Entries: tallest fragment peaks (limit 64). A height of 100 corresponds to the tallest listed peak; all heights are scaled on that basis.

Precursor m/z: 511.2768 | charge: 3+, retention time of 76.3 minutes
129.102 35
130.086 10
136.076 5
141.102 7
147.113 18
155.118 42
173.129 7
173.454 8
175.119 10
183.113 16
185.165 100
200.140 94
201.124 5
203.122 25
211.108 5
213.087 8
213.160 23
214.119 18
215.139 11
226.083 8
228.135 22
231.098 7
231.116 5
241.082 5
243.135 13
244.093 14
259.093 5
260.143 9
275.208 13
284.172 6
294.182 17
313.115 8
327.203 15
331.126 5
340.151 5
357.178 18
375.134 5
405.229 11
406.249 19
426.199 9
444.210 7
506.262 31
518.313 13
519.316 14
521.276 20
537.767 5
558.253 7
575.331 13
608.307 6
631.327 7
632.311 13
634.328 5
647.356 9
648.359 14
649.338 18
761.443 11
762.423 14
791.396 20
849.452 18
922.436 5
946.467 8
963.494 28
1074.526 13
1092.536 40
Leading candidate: LVNIENSLQDMKK [50%]; or LVNLENSLQDMKK [50%]
Leucine and isoleucine cannot be told apart here.
Observed mass: 1530.809 Da
Interpreted peaks, taking the likeliest candidate: {"y1 +K": 147.113, "y2 +K": 275.208, "y3 +M": 406.249, "y4 +D": 521.276, "y5 +Q": 649.338, "y6 +L": 762.423, "y7 +S": 849.452, "y8 +N": 963.494, "y9 +E": 1092.536, "b2 +LV": 213.160, "b3 +N": 327.203, "y1-H2O": 129.102, "y1-NH3": 130.086, "y5-H2O": 631.327, "y5-NH3": 632.311, "y8-NH3": 946.467, "y9-H2O": 1074.526, "y9-H2O^2": 537.767, "a2": 185.165, "int ENS-H2O": 313.115, "int ENS": 331.126, "int NIE": 357.178, "int QDM": 375.134, "int IENS": 444.210}

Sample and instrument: Source organism: Fusobacterium nucleatum subsp. nucleatum ATCC 23726. Experimental condition: strain: ATCC 23726; material: cells; genome: NZ_CP028109.1. Digestion protease: trypsin. How were the spectra acquired? On Orbitrap Fusion, using HCD.